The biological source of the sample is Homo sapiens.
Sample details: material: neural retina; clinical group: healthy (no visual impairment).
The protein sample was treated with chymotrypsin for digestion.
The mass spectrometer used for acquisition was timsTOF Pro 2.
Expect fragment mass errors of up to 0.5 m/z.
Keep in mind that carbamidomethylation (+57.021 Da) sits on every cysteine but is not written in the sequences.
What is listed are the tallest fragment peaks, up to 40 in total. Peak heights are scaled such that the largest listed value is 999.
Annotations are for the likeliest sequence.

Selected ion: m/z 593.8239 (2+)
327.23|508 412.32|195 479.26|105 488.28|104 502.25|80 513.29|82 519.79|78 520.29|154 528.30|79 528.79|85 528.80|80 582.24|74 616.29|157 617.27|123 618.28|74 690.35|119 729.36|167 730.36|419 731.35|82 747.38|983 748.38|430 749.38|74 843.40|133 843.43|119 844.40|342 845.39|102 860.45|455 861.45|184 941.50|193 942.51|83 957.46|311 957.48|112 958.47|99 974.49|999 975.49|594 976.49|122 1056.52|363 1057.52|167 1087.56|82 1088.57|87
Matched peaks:
974.49,y9
747.38,y7
975.49,y9 isotope
327.23,b3
860.45,y8
748.38,y7 isotope
730.36,y7-NH3
957.46,y9-NH3
412.32,a4
941.50,b9
861.45,y8 isotope
729.36,y7-H2O
843.40,y8-NH3
690.35,y6
479.26,b5-H2O
942.51,b9 isotope
731.35,y7-NH3 isotope
1087.56,y10
528.30,b10++
Match: VLNLGKDSNNL (confident)
Mods: none
Formula: C50H87N15O18
Monoisotopic mass: 1185.6354 Da
Explained intensity: 70%
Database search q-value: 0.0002
Organism: Homo sapiens
Measured neutral mass: 1185.633 Da